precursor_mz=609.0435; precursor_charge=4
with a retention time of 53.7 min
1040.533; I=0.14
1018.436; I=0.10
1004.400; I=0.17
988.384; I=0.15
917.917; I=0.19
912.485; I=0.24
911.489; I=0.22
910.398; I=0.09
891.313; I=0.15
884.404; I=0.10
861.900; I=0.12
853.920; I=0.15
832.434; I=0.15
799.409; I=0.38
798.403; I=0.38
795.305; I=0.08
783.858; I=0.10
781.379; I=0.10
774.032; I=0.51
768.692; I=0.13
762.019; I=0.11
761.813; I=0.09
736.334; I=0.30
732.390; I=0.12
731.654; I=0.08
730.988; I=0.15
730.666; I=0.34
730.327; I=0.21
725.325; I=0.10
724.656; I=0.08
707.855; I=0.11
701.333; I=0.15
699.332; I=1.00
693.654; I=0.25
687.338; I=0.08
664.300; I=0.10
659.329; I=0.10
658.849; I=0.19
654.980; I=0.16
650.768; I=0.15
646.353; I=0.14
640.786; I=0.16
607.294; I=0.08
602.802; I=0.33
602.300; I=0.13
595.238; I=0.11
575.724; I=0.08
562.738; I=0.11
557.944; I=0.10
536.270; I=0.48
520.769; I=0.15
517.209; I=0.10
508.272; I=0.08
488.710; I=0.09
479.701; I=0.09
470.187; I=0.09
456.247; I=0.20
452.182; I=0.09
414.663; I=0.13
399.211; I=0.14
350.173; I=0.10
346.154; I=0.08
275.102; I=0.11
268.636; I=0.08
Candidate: ILEDKDC(+57.02)ENIYELVYHSHR
Conf.: very strong
PTMs: carbamidomethylation on C7 | Formula: C106H161N29O35S | Theoretical neutral mass: 2432.1431 Da | Explained intensity: 48%
What each peak is: {"699.332": "y5", "774.032": "y18+++", "536.270": "y4", "799.409": "y6 isotope", "798.403": "y6", "736.334": "y17+++", "912.485": "y7 isotope", "911.489": "y7", "456.247": "y7++", "917.917": "y14++", "658.849": "y10++", "654.980": "y15+++", "520.769": "y8++", "399.211": "y3", "1040.533": "y8", "602.300": "y9++", "517.209": "C(+57.02)ENI internal", "350.173": "y5++", "781.379": "y6-NH3", "268.636": "y4++"}

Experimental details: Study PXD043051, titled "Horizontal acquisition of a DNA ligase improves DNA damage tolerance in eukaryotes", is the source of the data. The specimen is from Adineta vaga. Sample conditions: material: whole animal soluble protein extract. enzyme=trypsin. The mass spectrometer was timsTOF Pro.